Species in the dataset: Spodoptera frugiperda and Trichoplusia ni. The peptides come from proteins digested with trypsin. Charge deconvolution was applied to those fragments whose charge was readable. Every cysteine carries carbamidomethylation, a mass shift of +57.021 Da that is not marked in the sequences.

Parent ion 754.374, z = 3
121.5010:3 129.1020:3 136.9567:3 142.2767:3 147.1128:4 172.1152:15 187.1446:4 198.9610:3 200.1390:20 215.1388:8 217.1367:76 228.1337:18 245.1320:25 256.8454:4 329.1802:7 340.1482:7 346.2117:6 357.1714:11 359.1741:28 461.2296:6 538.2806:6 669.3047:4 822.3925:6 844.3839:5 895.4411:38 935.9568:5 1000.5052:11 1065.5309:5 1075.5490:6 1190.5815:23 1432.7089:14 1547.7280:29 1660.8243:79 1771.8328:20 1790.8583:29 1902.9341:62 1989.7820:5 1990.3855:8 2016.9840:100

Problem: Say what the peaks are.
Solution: y1 at 147.1128; y3 at 346.2117; y4 at 461.2296; y9 at 1075.5490; y9++ at 538.2806; y10 at 1190.5815; y12 at 1432.7089; y13 at 1547.7280; y14 at 1660.8243; y15++ at 895.4411; y16 at 1902.9341; y17 at 2016.9840; y18++ at 1065.5309; b2 at 245.1320; b3 at 359.1741; y1-H2O at 129.1020; y2-H2O at 200.1390; y3-NH3 at 329.1802; y14-NH3++ at 822.3925; y15-H2O at 1771.8328; a2 at 217.1367; internal LN at 228.1337

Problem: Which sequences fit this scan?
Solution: MLNLELDEIDSQRDKDQAK [99%]

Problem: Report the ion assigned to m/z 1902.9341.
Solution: m/z: 1902.9341 | Ion: y16 | Description: the last 16 residues (LELDEIDSQRDKDQAK), charge 1+

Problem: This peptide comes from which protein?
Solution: Uncharacterized protein LOC113495271 (LOC113495271, A0A7E5VN28, Trichoplusia ni), residues 410 to 428.

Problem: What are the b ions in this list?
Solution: b2 and b3.